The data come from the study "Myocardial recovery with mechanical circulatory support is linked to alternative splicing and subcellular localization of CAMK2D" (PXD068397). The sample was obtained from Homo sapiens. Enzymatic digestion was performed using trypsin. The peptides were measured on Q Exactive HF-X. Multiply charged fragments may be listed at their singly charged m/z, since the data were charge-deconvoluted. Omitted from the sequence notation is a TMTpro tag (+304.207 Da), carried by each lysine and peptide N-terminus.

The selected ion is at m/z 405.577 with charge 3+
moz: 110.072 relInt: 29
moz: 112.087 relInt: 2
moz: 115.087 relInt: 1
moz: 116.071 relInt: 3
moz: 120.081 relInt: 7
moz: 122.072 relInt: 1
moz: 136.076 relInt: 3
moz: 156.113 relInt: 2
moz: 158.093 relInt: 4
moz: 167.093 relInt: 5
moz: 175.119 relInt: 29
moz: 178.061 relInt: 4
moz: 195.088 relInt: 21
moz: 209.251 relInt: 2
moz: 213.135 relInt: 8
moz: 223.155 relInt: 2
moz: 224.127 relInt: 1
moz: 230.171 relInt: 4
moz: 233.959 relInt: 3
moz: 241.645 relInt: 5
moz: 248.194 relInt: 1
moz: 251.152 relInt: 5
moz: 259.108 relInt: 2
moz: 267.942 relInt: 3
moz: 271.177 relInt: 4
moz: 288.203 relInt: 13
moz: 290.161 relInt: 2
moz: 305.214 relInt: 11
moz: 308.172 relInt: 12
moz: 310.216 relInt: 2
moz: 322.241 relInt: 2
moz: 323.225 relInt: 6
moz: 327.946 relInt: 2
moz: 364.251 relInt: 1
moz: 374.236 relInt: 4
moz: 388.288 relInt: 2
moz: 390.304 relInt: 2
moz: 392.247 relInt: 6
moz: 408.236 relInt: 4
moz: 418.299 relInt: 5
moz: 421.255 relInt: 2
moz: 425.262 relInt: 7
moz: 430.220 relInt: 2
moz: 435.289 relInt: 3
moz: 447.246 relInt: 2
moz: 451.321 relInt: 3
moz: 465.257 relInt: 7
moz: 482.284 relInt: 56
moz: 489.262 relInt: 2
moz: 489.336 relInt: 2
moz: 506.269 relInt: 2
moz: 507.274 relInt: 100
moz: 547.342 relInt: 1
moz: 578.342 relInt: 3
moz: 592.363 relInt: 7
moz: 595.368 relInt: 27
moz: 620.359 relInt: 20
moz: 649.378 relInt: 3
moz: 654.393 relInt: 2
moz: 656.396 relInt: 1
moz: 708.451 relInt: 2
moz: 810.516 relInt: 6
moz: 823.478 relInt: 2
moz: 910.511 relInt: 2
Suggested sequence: SDILGHLR (secure)
Chemical formula: C47[13C]7H92N14[15N]2O15
Intensity explained: 81%
Cleavages seen: 7 of 7
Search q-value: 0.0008
Species: Homo sapiens
Precursor neutral mass: 1213.709 Da
Peak identities:
m/z 175.12: y1+
m/z 288.20: y2+
m/z 425.26: y3+
m/z 213.14: y3++
m/z 482.28: y4+
m/z 241.65: y4++
m/z 595.37: y5+
m/z 708.45: y6+
m/z 823.48: y7+
m/z 392.25: b1+
m/z 507.27: b2+
m/z 620.36: b3+
m/z 158.09: y1-NH3+
m/z 271.18: y2-NH3+
m/z 408.24: y3-NH3+
m/z 465.26: y4-NH3+
m/z 578.34: y5-NH3+
m/z 489.26: b2-H2O+
m/z 364.25: a1+
m/z 592.36: a3+
m/z 167.09: internal GH-CO
m/z 195.09: internal GH
m/z 223.16: internal HL-CO
m/z 251.15: internal HL
m/z 308.17: internal LGH
m/z 421.26: internal ILGH
m/z 110.07: Imm-H
m/z 112.09: Imm-R-NH3
m/z 305.21: whole tag